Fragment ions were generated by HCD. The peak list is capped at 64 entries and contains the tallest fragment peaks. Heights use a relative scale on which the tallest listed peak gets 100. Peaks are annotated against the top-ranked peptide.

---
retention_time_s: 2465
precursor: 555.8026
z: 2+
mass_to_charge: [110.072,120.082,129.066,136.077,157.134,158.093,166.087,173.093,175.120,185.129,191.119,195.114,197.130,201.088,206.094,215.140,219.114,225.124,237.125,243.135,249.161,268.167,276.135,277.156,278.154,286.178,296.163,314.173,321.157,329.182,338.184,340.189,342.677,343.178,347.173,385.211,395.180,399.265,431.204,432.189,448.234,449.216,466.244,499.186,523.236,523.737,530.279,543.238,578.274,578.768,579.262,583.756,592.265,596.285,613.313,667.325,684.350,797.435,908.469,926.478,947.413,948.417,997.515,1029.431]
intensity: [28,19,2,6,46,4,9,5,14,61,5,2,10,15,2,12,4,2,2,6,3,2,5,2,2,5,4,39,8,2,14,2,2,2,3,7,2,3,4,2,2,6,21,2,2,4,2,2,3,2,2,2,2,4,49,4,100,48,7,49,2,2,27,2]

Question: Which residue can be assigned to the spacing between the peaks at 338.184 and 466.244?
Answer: The two peaks differ by 128.060; this matches glutamine (Q), residue mass 128.059.

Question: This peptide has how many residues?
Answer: Length: 9 residues.

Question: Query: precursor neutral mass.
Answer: Evaluating 2 × (m/z − 1.00728) gives 1109.591 Da.

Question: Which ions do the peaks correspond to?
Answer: y(1) 175.120, y(2) 338.184, y(3) 466.244, y(4) 613.313, y(5) 684.350, y(5)++ 342.677, y(6) 797.435, y(7) 926.478, y(8) 997.515, b(2) 185.129, b(3) 314.173, y(1)-NH3 158.093, y(2)-NH3 321.157, y(3)-H2O 448.234, y(3)-NH3 449.216, y(4)-NH3 596.285, y(5)-NH3 667.325, y(7)-H2O 908.469, b(3)-H2O 296.163, a(2) 157.134, a(3) 286.178, int. AE-CO 173.093, int. AF-CO 191.119, int. AE 201.088, int. EI-CO 215.140, int. AF 219.114, int. EI-H2O 225.124, int. EI 243.135, int. FQ 276.135, int. AFQ 347.173, int. AEIA 385.211, Imm-F 120.082, Imm-Y 136.077

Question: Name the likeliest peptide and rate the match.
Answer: IAEIAFQYR (99%)

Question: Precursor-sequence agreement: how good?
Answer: That is an error of +3.3 ppm, since the calculated m/z is 555.8007.

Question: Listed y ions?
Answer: y1, y2, y3, y4, y5, y6, y7 and y8.

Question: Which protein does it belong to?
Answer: Tyrosine 3-monooxygenase (TH, P07101), residues 237 to 245.

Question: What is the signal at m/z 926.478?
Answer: Identity of m/z 926.478: y(7) - the last 7 residues (EIAFQYR), charge 1+.